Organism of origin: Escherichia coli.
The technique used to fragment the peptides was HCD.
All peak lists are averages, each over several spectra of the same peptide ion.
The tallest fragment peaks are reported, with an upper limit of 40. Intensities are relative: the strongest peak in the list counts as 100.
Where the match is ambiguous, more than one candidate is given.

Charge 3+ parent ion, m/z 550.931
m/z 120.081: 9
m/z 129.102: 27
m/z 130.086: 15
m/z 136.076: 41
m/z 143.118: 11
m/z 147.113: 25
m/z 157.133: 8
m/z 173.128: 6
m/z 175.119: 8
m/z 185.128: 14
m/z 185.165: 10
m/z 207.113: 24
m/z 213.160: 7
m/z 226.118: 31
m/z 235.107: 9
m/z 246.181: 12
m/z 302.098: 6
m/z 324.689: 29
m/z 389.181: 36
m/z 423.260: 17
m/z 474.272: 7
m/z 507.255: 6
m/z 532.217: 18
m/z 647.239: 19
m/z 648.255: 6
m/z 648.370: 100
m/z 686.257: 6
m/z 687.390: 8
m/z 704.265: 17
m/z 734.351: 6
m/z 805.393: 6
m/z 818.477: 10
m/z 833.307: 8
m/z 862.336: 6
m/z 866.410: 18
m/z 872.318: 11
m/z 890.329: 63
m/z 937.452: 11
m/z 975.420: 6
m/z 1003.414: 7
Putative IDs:
1) ERMDN[Deamidated]GEGLPQYIK | 99%
Explained intensity: 73%
Interpreted peaks: y1 +K at 147.113, y3 +YI at 423.260, y5 +PQ at 648.370, y5 2+ at 324.689, y7 +GL at 818.477, b4 at 532.217, b5 +N[Deamidated] at 647.239, b6 +G at 704.265, b7 +E at 833.307, b8 +G at 890.329, b9 +L at 1003.414, y1-H2O at 129.102, y1-NH3 at 130.086, b6-H2O at 686.257, b8-H2O at 872.318, a8 at 862.336, a9 at 975.420, PQ internal at 226.118, N[Deamidated]GE internal at 302.098, PQY internal at 389.181, immonium Y at 136.076